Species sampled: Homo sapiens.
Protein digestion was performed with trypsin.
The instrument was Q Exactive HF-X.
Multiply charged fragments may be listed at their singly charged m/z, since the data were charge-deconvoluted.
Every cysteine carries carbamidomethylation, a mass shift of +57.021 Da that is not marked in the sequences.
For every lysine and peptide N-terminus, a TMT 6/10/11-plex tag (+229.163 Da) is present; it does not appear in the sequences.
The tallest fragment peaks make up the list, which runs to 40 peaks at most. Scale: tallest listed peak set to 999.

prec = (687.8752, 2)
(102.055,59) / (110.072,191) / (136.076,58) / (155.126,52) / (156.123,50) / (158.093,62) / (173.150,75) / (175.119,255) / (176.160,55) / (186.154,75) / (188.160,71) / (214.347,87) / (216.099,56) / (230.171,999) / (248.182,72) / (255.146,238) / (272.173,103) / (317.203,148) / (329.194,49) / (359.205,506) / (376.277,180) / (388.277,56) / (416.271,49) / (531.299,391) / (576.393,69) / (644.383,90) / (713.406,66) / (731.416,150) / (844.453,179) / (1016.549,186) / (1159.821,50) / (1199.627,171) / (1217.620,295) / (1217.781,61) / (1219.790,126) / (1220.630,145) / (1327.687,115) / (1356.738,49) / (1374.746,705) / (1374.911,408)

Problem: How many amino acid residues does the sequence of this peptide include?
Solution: Peptide length = 11 residues.

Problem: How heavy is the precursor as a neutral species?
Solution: 1373.736 Da, the result of (m/z minus 1.00728) times 2.

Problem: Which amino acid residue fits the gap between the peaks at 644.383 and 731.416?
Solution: The gap equals 87.033 and corresponds to serine (S), which has a residue mass of 87.032.

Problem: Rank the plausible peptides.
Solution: SVDISLGDSPR (prob. 0.99)

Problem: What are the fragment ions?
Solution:
158.093  y1-NH3
175.119  y1
230.171  whole tag
255.146  y2-NH3
272.173  y2
317.203  b1
359.205  y3
388.277  a2
416.271  b2
531.299  b3
644.383  b4
713.406  b5-H2O
731.416  b5
844.453  y8
1016.549  b8
1374.746  prec

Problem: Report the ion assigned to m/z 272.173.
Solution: The peak at m/z 272.173 is the ion y2, which here means the last 2 residues (PR), charge 1+.

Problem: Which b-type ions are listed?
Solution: b1, b2, b3, b4, b5 and b8.